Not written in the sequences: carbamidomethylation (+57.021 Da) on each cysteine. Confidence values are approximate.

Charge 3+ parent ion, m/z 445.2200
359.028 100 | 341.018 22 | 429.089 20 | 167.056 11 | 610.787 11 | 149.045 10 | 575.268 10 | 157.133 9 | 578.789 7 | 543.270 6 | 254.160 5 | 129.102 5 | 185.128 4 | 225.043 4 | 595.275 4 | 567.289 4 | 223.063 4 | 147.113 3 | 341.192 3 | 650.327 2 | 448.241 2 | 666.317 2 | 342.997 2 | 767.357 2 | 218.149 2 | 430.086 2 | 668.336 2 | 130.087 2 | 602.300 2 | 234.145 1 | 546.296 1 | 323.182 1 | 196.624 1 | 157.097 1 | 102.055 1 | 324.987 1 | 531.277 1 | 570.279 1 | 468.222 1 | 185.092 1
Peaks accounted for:
m/z 147.11: y1
m/z 218.15: y2
m/z 448.24: y4
m/z 595.28: y5
m/z 666.32: y6
m/z 767.36: y7
m/z 254.16: b2
m/z 341.19: b3
m/z 567.29: b5
m/z 668.34: b6
m/z 129.10: y1-H2O
m/z 130.09: y1-NH3
m/z 531.28: y5-CH4SO
m/z 323.18: b3-H2O
m/z 650.33: b6-H2O
m/z 102.06: imm. E
Putative peptide: RPSPETAM[Oxidation]TEAK 90%
PTMs: oxidation on M8
Monoisotopic mass: 1332.6344 Da
Precursor error: +2.8 ppm
Matched intensity: 15%
Bond coverage: 8 of 11
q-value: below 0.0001
Neutral mass: 1332.638 Da

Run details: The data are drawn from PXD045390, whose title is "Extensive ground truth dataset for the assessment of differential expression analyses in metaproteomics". The protease used was trypsin. Fragmentation by HCD; spectra measured on Orbitrap Exploris 480.